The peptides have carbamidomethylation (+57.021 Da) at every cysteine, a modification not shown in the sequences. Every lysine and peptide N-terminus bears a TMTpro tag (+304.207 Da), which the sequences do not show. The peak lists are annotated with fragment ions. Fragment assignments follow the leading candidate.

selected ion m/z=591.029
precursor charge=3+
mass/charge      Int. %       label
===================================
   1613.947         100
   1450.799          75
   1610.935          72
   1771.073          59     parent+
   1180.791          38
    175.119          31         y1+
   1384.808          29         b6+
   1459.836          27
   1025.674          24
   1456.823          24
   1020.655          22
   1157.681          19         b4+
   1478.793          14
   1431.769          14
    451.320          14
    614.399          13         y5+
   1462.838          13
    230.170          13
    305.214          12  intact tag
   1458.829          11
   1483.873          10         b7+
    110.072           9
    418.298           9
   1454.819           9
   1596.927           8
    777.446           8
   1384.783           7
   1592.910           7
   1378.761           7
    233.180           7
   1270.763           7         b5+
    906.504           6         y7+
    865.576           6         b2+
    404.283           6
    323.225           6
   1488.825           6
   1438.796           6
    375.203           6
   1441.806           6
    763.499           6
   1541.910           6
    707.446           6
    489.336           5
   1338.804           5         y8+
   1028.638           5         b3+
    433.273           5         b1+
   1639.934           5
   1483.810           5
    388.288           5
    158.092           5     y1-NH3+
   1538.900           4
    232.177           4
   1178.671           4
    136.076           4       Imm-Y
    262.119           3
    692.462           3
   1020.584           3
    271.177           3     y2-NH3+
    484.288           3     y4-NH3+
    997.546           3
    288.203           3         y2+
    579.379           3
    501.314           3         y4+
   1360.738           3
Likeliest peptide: QKYEINVLR
Confidence: very strong, 99%
Mods: only the fixed ones
Theoretical neutral mass: 1770.0649 Da
Cleavages seen: 8 of 8
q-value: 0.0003
Source protein: Troponin T, cardiac muscle isoform X1 (TNNT2, A0A9F2N9I6)
Position in protein: 240-248
Neutral mass: 1770.065 Da
Stretches of unproven order: none

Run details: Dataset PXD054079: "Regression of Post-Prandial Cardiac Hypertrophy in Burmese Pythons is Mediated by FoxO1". Sample from Python bivittatus. Sample conditions: material: heart ventricle tissue; mixed: pooled feeding timepoints (TMT multiplex). Peptides were produced with trypsin as the protease. MS/MS acquired on Q Exactive HF-X. The peak lists were processed by MaxQuant, which moves fragments of known charge to their 1+ m/z.